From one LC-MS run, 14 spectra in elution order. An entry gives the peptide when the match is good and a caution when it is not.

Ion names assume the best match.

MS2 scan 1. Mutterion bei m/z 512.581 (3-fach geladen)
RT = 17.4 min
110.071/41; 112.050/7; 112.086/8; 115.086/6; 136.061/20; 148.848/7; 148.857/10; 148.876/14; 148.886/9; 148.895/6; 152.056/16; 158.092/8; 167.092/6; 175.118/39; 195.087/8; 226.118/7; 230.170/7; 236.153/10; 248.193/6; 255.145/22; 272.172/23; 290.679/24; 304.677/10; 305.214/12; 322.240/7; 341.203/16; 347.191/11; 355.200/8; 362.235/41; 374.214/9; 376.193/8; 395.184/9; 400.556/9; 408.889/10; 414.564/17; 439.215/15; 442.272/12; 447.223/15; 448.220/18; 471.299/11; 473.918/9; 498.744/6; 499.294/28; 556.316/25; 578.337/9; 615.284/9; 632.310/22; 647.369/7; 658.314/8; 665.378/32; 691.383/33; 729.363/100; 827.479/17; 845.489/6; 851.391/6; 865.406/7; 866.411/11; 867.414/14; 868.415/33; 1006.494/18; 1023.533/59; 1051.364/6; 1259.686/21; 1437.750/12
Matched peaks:
m/z 110.07: H immonium
m/z 112.09: R-NH3 immonium
m/z 158.09: y1-NH3+
m/z 175.12: y1+
m/z 304.68: b3-H3PO4++
m/z 305.21: intact tag
m/z 355.20: b4-H3PO4++
m/z 376.19: y3+
m/z 395.18: b4-H2O++
m/z 442.27: b1+
m/z 498.74: y9-H3PO4++
m/z 615.28: y5-NH3+
m/z 632.31: y5+
m/z 729.36: y6+
Plausible peptides:
1. (tmtpro)-HS(ph)PTPQQSNR (fairly high, 95%)
2. (tmtpro)-HSPT(ph)PQQSNR (very low, 5%)
The site of the modification is ambiguous.
Mods: a TMTpro tag on the N-terminus and phosphorylation on S2; Share of listed intensity explained: 28%; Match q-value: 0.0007

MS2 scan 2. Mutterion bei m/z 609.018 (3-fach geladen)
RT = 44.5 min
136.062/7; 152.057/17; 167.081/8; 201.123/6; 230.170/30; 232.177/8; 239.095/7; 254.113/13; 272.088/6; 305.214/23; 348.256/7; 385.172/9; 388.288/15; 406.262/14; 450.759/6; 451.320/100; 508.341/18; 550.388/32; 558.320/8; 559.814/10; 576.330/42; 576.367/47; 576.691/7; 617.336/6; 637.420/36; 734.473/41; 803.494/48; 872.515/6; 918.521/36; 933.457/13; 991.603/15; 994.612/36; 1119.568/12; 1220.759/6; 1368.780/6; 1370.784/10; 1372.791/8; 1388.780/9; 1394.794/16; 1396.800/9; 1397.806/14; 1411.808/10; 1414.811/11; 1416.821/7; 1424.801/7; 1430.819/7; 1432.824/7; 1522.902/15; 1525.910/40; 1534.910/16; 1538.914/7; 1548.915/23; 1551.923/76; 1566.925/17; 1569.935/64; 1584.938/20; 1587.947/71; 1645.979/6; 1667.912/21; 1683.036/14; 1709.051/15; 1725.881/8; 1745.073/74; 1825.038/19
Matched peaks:
m/z 305.21: intact tag
m/z 406.26: b1+
m/z 451.32: y1+
m/z 508.34: y2+
m/z 576.33: b3-H3PO4+
m/z 576.37: y5++
m/z 1220.76: y6-H3PO4+
m/z 1825.04: prec+
Plausible peptides:
1. (tmtpro)-TTS(ph)PNK(tmtpro)GK(tmtpro) (fairly high, 90%)
2. (tmtpro)-TT(ph)SPNK(tmtpro)GK(tmtpro) (very low, 10%)
The site of the modification is ambiguous.
Mods: a TMTpro tag on the N-terminus, phosphorylation on S3, a TMTpro tag on K6 and a TMTpro tag on K8; Share of listed intensity explained: 20%; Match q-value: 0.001

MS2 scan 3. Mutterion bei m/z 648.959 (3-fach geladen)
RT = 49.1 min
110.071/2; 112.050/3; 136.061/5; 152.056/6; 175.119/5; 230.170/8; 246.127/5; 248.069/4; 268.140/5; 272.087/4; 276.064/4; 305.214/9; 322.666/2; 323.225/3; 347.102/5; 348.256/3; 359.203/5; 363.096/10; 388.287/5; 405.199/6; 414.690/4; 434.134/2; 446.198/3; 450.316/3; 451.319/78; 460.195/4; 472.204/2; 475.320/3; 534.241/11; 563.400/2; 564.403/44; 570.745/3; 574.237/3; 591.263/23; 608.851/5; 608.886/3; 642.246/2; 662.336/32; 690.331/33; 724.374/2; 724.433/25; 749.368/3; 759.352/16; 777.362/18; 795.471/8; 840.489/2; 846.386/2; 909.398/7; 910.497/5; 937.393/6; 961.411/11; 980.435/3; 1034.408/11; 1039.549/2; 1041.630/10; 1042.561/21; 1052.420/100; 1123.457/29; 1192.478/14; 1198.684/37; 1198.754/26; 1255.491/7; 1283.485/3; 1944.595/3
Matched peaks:
m/z 110.07: H immonium
m/z 248.07: int. SC(cam)
m/z 268.14: b2-H3PO4+
m/z 276.06: int. C(cam)D
m/z 305.21: intact tag
m/z 347.10: int. C(cam)DA
m/z 363.10: int. SC(cam)D
m/z 405.20: b3-H3PO4+
m/z 434.13: int. SC(cam)DA
m/z 451.32: y1+
m/z 534.24: b4-H3PO4+
m/z 564.40: y2+
m/z 591.26: b5-H3PO4+
m/z 642.25: b11-H3PO4++
m/z 690.33: b6-H3PO4+
m/z 724.43: y3+
m/z 777.36: b7-H3PO4+
m/z 795.47: y4+
m/z 910.50: y5+
m/z 937.39: b8-H3PO4+
m/z 1052.42: b9-H3PO4+
m/z 1123.46: b10-H3PO4+
m/z 1283.49: b11-H3PO4+
Plausible peptides:
1. (ac)-S(ph)RHEGVSC(cam)DAC(cam)LK(tmtpro) (high, 99%)
Mods: acetylation on the N-terminus, phosphorylation on S1, carbamidomethylation on C8, carbamidomethylation on C11 and a TMTpro tag on K13; Share of listed intensity explained: 59%; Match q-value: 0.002

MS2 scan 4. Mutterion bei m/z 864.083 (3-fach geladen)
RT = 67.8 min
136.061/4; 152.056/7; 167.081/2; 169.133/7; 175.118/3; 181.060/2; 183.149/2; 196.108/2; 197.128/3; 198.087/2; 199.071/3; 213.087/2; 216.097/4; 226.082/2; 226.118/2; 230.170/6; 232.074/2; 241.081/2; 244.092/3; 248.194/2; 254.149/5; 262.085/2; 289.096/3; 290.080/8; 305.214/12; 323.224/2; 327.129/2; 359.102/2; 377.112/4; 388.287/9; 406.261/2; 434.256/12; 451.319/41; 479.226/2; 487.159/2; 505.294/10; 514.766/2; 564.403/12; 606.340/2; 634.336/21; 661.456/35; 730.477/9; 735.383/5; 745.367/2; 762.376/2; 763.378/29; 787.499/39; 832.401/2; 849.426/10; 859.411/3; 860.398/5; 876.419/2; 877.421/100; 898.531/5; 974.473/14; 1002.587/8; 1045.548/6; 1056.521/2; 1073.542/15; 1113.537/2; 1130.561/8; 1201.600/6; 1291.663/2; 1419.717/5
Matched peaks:
m/z 169.13: int. PV-CO
m/z 197.13: int. PV
m/z 198.09: int. SQ-H2O
m/z 216.10: int. SQ
m/z 226.08: int. EN-H2O
m/z 232.07: int. AC(cam)
m/z 244.09: int. EN
m/z 254.15: int. PVG
m/z 262.09: int. C(cam)E-CO
m/z 289.10: int. GAC(cam)
m/z 290.08: int. C(cam)E
m/z 305.21: intact tag
m/z 359.10: int. C(cam)ES-H2O
m/z 377.11: int. C(cam)ES
m/z 406.26: a1+
m/z 434.26: b1+
m/z 451.32: y1+
m/z 505.29: b2+
m/z 564.40: y2+
m/z 606.34: a3+
m/z 634.34: b3+
m/z 661.46: y3+
m/z 730.48: y4-H3PO4+
m/z 735.38: a4+
m/z 745.37: b4-H2O+
m/z 763.38: b4+
m/z 787.50: y5-H3PO4+
m/z 849.43: a5+
m/z 859.41: b5-H2O+
m/z 860.40: b5-NH3+
m/z 877.42: b5+
m/z 974.47: b6+
m/z 1002.59: y7-H3PO4+
m/z 1045.55: a7+
m/z 1056.52: b7-NH3+
m/z 1073.54: b7+
m/z 1113.54: b8-NH3+
m/z 1130.56: b8+
m/z 1201.60: b9+
m/z 1291.66: y9-H3PO4+
m/z 1419.72: y11-H3PO4+
Plausible peptides:
1. (tmtpro)-EAEENPVGAC(cam)ESQGS(ph)PLK(tmtpro) (high, 99%)
Mods: a TMTpro tag on the N-terminus, carbamidomethylation on C10, phosphorylation on S15 and a TMTpro tag on K18; Share of listed intensity explained: 87%

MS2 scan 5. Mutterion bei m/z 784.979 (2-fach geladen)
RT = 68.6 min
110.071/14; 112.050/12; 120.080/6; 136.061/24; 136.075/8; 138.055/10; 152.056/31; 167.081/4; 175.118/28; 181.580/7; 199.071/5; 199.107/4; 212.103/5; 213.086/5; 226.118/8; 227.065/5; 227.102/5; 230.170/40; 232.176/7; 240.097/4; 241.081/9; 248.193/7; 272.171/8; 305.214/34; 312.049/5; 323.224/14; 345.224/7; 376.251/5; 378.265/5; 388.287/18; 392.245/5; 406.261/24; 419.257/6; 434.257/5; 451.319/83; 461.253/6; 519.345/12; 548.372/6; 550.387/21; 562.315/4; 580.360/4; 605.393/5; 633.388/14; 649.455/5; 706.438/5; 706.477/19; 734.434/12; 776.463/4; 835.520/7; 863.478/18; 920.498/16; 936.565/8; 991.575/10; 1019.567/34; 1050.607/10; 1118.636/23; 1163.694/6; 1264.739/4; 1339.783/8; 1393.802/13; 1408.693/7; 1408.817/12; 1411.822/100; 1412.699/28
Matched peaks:
m/z 305.21: intact tag
m/z 378.27: a1+
m/z 406.26: b1+
m/z 451.32: y1+
m/z 519.35: b2+
m/z 550.39: y2+
m/z 605.39: a3+
m/z 633.39: b3+
m/z 649.46: y3+
m/z 706.44: a4+
m/z 706.48: y4+
m/z 734.43: b4+
m/z 776.46: prec-NH3++
m/z 835.52: y5+
m/z 863.48: b5+
m/z 920.50: b6+
m/z 936.57: y6+
m/z 991.58: a7+
m/z 1019.57: b7+
m/z 1050.61: y7+
m/z 1118.64: b8+
m/z 1163.69: y8+
Plausible peptides:
1. (tmtpro)-TLNTEGVVK(tmtpro) (high, 99%)
Mods: a TMTpro tag on the N-terminus and a TMTpro tag on K9; Share of listed intensity explained: 42%; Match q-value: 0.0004

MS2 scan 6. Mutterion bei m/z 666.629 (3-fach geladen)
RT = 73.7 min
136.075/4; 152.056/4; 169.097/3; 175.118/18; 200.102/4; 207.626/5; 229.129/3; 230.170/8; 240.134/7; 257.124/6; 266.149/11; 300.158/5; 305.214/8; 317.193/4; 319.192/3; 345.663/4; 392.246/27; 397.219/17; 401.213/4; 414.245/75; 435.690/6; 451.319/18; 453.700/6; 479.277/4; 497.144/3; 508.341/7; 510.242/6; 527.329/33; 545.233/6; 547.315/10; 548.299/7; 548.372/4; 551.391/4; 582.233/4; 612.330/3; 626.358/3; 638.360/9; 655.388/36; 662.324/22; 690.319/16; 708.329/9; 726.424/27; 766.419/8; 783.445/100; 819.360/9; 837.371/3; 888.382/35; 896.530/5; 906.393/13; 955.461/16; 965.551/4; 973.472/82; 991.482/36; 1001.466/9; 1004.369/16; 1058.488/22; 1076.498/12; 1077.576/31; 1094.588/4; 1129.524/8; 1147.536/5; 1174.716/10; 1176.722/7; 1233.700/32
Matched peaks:
m/z 169.10: int. PA
m/z 175.12: y1+
m/z 200.10: int. AQ
m/z 207.63: y4++
m/z 229.13: y2-NH3+
m/z 240.13: int. PAA
m/z 257.12: int. GAQ
m/z 305.21: intact tag
m/z 317.19: y3+
m/z 392.25: b1+
m/z 397.22: y4-NH3+
m/z 414.25: y4+
m/z 479.28: b2+
m/z 527.33: y5+
m/z 548.30: b3-H3PO4+
m/z 638.36: y6-NH3+
m/z 655.39: y6+
m/z 708.33: b4-H3PO4+
m/z 726.42: y7+
m/z 766.42: y8-NH3+
m/z 783.45: y8+
m/z 837.37: b5-H3PO4+
m/z 896.53: y9+
m/z 965.55: y10-H3PO4+
m/z 1004.37: b6-H3PO4+
m/z 1094.59: y11-H3PO4+
Plausible peptides:
1. (tmtpro)-SSS(ph)C(cam)ES(ph)LGAQLPAAR (fairly high, 95%)
Mods: a TMTpro tag on the N-terminus, phosphorylation on S3, carbamidomethylation on C4 and phosphorylation on S6; Share of listed intensity explained: 48%; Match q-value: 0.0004

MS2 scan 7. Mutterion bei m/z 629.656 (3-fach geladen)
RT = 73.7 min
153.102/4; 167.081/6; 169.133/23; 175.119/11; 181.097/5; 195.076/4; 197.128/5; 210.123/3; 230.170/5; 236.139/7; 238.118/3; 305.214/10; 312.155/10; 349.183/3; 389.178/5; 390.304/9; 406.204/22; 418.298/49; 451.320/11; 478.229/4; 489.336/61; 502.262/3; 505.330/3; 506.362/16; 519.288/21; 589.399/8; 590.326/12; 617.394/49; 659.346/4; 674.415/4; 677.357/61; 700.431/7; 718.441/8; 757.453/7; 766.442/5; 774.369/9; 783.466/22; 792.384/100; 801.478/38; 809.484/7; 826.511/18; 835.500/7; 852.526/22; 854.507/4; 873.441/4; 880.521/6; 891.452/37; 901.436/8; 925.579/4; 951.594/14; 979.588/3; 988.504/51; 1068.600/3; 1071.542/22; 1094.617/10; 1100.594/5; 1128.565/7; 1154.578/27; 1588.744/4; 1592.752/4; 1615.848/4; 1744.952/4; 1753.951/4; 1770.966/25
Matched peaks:
m/z 169.13: int. PV-CO
m/z 175.12: y1+
m/z 197.13: int. PV
m/z 305.21: intact tag
m/z 312.16: int. PVD
m/z 349.18: y3+
m/z 389.18: y4-NH3+
m/z 390.30: a1+
m/z 406.20: y4+
m/z 418.30: b1+
m/z 489.34: b2+
m/z 502.26: y5-NH3+
m/z 519.29: y5+
m/z 589.40: a3+
m/z 590.33: y6+
m/z 617.39: b3+
m/z 659.35: y7-H2O+
m/z 677.36: y7+
m/z 700.43: b4-H2O+
m/z 718.44: b4+
m/z 774.37: y8-H2O+
m/z 792.38: y8+
m/z 801.48: b5-H3PO4+
m/z 873.44: y9-H2O+
m/z 891.45: y9+
m/z 988.50: y10+
m/z 1071.54: y11-H3PO4+
Plausible peptides:
1. (tmtpro)-LAQTT(ph)PVDSALGSSR (high, 99%)
Mods: a TMTpro tag on the N-terminus and phosphorylation on T5; Share of listed intensity explained: 68%; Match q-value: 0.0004

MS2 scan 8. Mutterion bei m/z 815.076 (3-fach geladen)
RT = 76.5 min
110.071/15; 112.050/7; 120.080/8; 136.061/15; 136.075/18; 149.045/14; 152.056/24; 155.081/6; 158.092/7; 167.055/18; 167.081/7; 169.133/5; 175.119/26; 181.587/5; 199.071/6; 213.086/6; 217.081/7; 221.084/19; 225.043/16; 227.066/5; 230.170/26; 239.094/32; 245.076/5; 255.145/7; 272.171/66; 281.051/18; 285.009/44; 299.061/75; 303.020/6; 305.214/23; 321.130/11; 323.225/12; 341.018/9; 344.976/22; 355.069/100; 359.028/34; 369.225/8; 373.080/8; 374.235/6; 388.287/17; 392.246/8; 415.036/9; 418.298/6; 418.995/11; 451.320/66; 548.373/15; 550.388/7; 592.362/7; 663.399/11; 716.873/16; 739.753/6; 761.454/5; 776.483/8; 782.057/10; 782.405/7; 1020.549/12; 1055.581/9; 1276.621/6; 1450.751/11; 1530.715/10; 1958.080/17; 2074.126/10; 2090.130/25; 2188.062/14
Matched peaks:
m/z 158.09: y1-NH3+
m/z 175.12: y1+
m/z 255.15: y2-NH3+
m/z 272.17: y2+
m/z 305.21: intact tag
m/z 392.25: b1+
m/z 592.36: b3+
m/z 663.40: b4+
m/z 776.48: b5+
m/z 1020.55: b7+
Plausible peptides:
1. (tmtpro)-SSLAIEDGK(tmtpro)SS(ph)GLGT(ph)PR (low, 40%)
2. (tmtpro)-SSLAIEDGK(tmtpro)S(ph)SGLGT(ph)PR (very low, 30%)
3. (tmtpro)-SSLAIEDGK(tmtpro)S(ph)S(ph)GLGTPR (very low, 20%)
The site of the modification is ambiguous.

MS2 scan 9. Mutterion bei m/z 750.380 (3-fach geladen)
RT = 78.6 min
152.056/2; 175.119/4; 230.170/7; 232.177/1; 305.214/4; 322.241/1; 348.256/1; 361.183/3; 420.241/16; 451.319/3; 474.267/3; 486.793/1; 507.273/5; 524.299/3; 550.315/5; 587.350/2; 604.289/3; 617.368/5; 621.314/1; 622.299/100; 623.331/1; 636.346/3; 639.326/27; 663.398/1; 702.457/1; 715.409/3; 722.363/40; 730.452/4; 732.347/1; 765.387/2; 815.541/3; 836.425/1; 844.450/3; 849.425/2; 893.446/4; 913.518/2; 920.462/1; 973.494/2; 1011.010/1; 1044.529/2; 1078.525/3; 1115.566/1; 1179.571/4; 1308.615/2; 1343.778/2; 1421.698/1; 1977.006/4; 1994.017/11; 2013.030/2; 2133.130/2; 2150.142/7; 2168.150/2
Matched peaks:
m/z 175.12: y1+
m/z 305.21: intact tag
m/z 486.79: b6-H3PO4++
m/z 617.37: b3-H3PO4+
m/z 636.35: y6+
m/z 730.45: b4-H3PO4+
m/z 765.39: y7+
m/z 836.43: y8+
m/z 893.45: y9+
m/z 1078.53: y11+
m/z 1179.57: y12+
m/z 1308.62: y13+
m/z 1421.70: y14+
Plausible peptides:
1. (tmtpro)-RSS(ph)LIETGQGAEGGFSLR (low, 50%)
2. (tmtpro)-RS(ph)SLIETGQGAEGGFSLR (low, 40%)
The site of the modification is ambiguous.

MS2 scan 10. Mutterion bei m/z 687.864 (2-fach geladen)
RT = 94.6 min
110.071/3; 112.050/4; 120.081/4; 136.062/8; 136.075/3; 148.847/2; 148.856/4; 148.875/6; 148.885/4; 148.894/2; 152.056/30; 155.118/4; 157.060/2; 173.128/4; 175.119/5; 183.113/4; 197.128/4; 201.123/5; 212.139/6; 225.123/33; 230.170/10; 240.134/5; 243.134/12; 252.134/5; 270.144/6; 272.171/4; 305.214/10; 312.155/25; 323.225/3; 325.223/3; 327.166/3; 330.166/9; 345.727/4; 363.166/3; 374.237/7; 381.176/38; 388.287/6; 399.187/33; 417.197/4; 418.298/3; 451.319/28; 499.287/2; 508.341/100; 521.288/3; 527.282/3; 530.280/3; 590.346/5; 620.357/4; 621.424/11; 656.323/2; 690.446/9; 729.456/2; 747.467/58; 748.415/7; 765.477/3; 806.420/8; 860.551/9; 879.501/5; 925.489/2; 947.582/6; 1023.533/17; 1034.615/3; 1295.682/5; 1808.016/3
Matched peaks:
m/z 173.13: int. IS-CO
m/z 183.11: int. IS-H2O
m/z 201.12: int. IS
m/z 225.12: b2-H2O+
m/z 243.13: b2+
m/z 305.21: intact tag
m/z 312.16: b3-H2O+
m/z 330.17: b3+
m/z 374.24: y5-H3PO4++
m/z 399.19: b4-H2O+
m/z 417.20: b4+
m/z 451.32: y1+
m/z 508.34: y2+
m/z 530.28: b5+
m/z 621.42: y3+
m/z 656.32: b7-H3PO4+
m/z 690.45: y4-H3PO4+
m/z 747.47: y5-H3PO4+
m/z 860.55: y6-H3PO4+
m/z 947.58: y7-H3PO4+
m/z 1034.62: y8-H3PO4+
Plausible peptides:
1. (ac)-SISSLGS(ph)IGK(tmtpro) (high, 99%)
Mods: acetylation on the N-terminus, phosphorylation on S7 and a TMTpro tag on K10; Share of listed intensity explained: 60%; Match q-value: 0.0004

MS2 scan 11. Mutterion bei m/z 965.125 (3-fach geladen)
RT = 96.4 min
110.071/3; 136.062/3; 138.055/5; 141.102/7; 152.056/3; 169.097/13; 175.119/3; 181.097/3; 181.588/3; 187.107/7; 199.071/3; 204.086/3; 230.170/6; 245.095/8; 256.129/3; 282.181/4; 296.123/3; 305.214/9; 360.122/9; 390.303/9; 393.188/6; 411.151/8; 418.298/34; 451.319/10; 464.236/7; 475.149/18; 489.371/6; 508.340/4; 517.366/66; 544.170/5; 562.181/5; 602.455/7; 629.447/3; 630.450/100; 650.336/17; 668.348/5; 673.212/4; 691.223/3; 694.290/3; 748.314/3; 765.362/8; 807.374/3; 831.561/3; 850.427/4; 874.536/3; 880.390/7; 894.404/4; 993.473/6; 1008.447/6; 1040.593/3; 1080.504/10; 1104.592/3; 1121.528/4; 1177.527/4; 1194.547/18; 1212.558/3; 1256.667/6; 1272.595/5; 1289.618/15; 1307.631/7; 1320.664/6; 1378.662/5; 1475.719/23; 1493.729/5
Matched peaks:
m/z 110.07: H immonium
m/z 169.10: y2-H2O+
m/z 187.11: y2+
m/z 245.10: int. PM(ox)
m/z 256.13: y3-H3PO4+
m/z 282.18: int. PAL
m/z 305.21: intact tag
m/z 360.12: int. PM(ox)D
m/z 390.30: a1+
m/z 393.19: y4-H3PO4+
m/z 418.30: b1+
m/z 475.15: int. PM(ox)DD
m/z 489.37: a2+
m/z 517.37: b2+
m/z 562.18: int. PM(ox)DDS
m/z 602.46: a3+
m/z 630.45: b3+
m/z 650.34: y6-H3PO4+
m/z 691.22: int. PM(ox)DDSE
m/z 748.31: y6+
m/z 765.36: y7-H3PO4+
m/z 874.54: b5+
m/z 880.39: y8-H3PO4+
m/z 993.47: y9-H3PO4+
m/z 1040.59: b7-CH4SO+
m/z 1080.50: y10-H3PO4+
m/z 1104.59: b7+
m/z 1194.55: y11-H3PO4+
m/z 1256.67: b9-CH4SO+
m/z 1307.63: y12-H3PO4+
m/z 1320.66: b9+
m/z 1378.66: y13-H3PO4+
m/z 1475.72: y14-H3PO4+
Plausible peptides:
1. (tmtpro)-LVLPM(ox)DDSEPALNSLDDTRHS(ph)PA (fairly high, 95%)
Mods: a TMTpro tag on the N-terminus, oxidation on M5 and phosphorylation on S21; Share of listed intensity explained: 75%

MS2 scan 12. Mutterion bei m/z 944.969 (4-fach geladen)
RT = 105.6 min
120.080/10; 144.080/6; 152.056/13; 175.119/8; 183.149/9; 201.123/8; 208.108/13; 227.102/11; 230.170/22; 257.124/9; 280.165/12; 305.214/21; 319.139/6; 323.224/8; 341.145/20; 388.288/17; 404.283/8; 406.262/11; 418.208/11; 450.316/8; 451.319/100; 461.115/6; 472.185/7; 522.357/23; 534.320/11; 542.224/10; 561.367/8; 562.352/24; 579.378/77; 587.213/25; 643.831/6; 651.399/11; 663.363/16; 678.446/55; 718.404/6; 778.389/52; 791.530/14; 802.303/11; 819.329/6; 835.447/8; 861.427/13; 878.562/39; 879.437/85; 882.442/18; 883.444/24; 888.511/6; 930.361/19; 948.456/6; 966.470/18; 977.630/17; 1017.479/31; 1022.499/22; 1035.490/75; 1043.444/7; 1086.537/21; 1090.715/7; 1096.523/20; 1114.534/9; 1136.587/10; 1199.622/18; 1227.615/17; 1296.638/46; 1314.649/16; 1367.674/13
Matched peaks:
m/z 201.12: int. LS
m/z 227.10: int. PE
m/z 257.12: int. QQ
m/z 305.21: intact tag
m/z 341.15: int. PEN
m/z 406.26: b1+
m/z 451.32: y1+
m/z 472.19: int. PENM
m/z 534.32: b2+
m/z 561.37: y2-H2O+
m/z 562.35: y2-NH3+
m/z 579.38: y2+
m/z 587.21: int. PENMD
m/z 663.36: b3+
m/z 678.45: y3+
m/z 778.39: b4+
m/z 791.53: y4+
m/z 861.43: b5-H2O+
m/z 878.56: y5+
m/z 879.44: b5+
m/z 948.46: b6-H2O+
m/z 966.47: b6+
m/z 977.63: y6+
m/z 1035.49: b7-H3PO4+
m/z 1090.72: y7+
Plausible peptides:
1. (tmtpro)-TQEDTSS(ph)PLSAAGQPENMDSQQLVSLVQK(tmtpro) (fairly high, 95%)
Mods: a TMTpro tag on the N-terminus, phosphorylation on S7 and a TMTpro tag on K29; Share of listed intensity explained: 58%

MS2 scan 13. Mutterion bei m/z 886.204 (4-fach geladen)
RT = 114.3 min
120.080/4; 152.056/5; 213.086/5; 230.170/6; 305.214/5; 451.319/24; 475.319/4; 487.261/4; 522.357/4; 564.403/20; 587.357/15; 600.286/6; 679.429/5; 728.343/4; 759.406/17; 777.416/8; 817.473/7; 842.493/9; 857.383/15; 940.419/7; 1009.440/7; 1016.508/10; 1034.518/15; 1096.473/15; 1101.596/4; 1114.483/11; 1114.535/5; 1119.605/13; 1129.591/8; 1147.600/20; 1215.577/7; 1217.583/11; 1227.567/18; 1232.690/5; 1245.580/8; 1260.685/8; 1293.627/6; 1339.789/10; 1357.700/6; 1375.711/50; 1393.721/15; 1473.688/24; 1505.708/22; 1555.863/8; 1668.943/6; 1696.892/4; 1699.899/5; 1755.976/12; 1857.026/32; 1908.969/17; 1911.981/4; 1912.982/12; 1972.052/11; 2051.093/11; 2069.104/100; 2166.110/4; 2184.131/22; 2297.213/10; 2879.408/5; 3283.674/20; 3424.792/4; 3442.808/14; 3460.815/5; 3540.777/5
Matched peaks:
m/z 213.09: int. DP
m/z 305.21: intact tag
m/z 451.32: y1+
m/z 564.40: y2+
m/z 587.36: b3-H3PO4+
m/z 679.43: y3+
m/z 728.34: b11-H2O++
m/z 759.41: b5-H3PO4+
m/z 842.49: y4+
m/z 857.38: b5+
m/z 940.42: b6-H2O+
m/z 1034.52: b8-H3PO4+
m/z 1114.48: b8-H2O+
m/z 1147.60: b9-H3PO4+
m/z 1217.58: a9+
m/z 1227.57: b9-H2O+
m/z 1245.58: b9+
m/z 1260.69: b10-H3PO4+
m/z 1339.79: y8+
m/z 1375.71: b11-H3PO4+
m/z 1473.69: b11+
m/z 1555.86: y10+
m/z 1668.94: y11+
m/z 1755.98: y12+
m/z 1857.03: y13+
m/z 1972.05: y14+
m/z 2051.09: y15-H2O+
m/z 2069.10: y15+
m/z 2166.11: y16-H2O+
m/z 2184.13: y16+
m/z 2297.21: y17+
Plausible peptides:
1. (tmtpro)-RGS(ph)GDTSSLIDPDTSLSELRDIYDLK(tmtpro) (fairly high, 85%)
2. (tmtpro)-RGSGDT(ph)SSLIDPDTSLSELRDIYDLK(tmtpro) (very low, 10%)
The site of the modification is ambiguous.
Mods: a TMTpro tag on the N-terminus, phosphorylation on S3 and a TMTpro tag on K26; Share of listed intensity explained: 66%; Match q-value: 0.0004

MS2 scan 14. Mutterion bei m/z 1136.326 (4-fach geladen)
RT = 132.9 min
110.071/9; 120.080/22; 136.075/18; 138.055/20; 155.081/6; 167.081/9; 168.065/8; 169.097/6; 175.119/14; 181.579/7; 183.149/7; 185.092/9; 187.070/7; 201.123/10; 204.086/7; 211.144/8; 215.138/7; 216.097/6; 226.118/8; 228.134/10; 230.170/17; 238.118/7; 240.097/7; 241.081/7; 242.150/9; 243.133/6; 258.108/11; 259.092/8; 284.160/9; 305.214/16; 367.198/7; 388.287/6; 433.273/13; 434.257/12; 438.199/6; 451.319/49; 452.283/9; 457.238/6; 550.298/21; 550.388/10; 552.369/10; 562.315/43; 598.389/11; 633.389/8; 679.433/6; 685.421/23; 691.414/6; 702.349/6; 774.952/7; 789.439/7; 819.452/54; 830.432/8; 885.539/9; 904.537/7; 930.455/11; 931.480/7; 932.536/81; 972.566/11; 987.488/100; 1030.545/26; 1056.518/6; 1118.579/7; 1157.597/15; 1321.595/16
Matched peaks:
m/z 120.08: F immonium
m/z 284.16: int. PSV
m/z 305.21: intact tag
m/z 434.26: b1+
m/z 451.32: y1+
m/z 562.32: b2+
m/z 598.39: y2+
m/z 685.42: y3+
m/z 774.95: y12-H3PO4++
m/z 830.43: b5+
m/z 885.54: y5+
m/z 931.48: b6+
m/z 972.57: y6+
m/z 1030.55: b7+
Plausible peptides:
1. (tmtpro)-EQPGNTVSSGQEDFPSVLFETAASLPSLS(ph)PLSTVSFK(tmtpro) (low, 60%)
2. (tmtpro)-EQPGNTVSSGQEDFPSVLFETAASLPS(ph)LSPLSTVSFK(tmtpro) (very low, 15%)
3. (tmtpro)-EQPGNTVS(ph)SGQEDFPSVLFETAASLPSLSPLSTVSFK(tmtpro) (very low, 5%)
4. another sequence or form (very low, 20%)
The site of the modification is ambiguous.

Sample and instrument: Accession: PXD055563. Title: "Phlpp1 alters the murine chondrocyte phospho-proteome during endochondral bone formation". Sampled organism(s): Mus musculus. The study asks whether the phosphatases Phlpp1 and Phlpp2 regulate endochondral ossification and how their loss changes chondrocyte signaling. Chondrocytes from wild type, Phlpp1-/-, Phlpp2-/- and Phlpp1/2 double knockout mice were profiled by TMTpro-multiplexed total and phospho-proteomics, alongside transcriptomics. Recorded for this sample: material: chondrocytes; extract: phosphopeptide enriched (Fe-NTA); fraction: 07. Peptides were produced with trypsin as the protease. Acquired on Orbitrap Fusion Lumos.